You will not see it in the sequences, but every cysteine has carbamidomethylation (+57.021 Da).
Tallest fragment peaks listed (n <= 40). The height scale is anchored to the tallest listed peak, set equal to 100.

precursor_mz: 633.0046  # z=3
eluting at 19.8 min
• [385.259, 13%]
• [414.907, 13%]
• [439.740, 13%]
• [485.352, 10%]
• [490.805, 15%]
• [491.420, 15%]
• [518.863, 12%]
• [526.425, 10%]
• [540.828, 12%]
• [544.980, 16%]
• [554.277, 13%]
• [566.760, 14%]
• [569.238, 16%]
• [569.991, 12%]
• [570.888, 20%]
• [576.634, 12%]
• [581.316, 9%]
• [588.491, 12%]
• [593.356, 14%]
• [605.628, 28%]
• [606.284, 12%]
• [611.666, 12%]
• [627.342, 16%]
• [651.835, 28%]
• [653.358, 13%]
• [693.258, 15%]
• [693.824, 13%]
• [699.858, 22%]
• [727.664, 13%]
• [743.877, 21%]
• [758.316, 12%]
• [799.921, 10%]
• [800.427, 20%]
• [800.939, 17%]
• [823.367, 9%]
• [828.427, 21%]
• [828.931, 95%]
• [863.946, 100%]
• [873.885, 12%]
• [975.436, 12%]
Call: GIAGISPHQGTIGDVTFAR
Confidence in the match: 75%
Also possible: n/a
Ions assigned: y8++ = 439.74; y13++ = 699.86; y15++ = 799.92; y16++ = 828.43; y17++ = 863.95

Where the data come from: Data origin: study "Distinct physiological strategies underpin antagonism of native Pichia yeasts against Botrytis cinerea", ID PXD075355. The study's record names Pichia kudriavzevii and Pichia kluyveri. Experimental condition: material: cells from culture; treatment: mono-culture. Proteolytic enzyme: trypsin. Spectra from timsTOF Pro.